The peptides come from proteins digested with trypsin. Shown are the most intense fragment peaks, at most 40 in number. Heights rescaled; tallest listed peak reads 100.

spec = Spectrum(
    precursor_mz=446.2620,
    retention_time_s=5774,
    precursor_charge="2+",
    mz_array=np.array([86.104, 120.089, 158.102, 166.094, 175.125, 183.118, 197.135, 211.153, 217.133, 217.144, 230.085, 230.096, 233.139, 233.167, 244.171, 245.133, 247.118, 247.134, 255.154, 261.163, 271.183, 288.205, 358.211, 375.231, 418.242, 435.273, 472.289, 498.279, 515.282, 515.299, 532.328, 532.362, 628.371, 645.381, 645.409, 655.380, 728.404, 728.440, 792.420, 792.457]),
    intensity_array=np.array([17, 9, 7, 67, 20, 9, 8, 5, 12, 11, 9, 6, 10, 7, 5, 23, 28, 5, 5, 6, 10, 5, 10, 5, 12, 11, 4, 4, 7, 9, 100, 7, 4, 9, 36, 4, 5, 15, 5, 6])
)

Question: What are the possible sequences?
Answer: VM[Oxidation]IPFLR
Confidence: 0.99
Close rivals: none

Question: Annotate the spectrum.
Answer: 175.13 -> y1+ | 183.12 -> b2-CH4SO+ | 217.13 -> int PF-CO | 233.17 -> int FL-CO | 245.13 -> int PF | 247.12 -> b2+ | 261.16 -> int FL | 271.18 -> y2-NH3+ | 288.21 -> y2+ | 358.21 -> int IPF | 418.24 -> y3-NH3+ | 435.27 -> y3+ | 515.30 -> y4-NH3+ | 532.33 -> y4+ | 628.37 -> y5-NH3+ | 645.41 -> y5+ | 728.44 -> y6-CH4SO+ | 792.46 -> y6+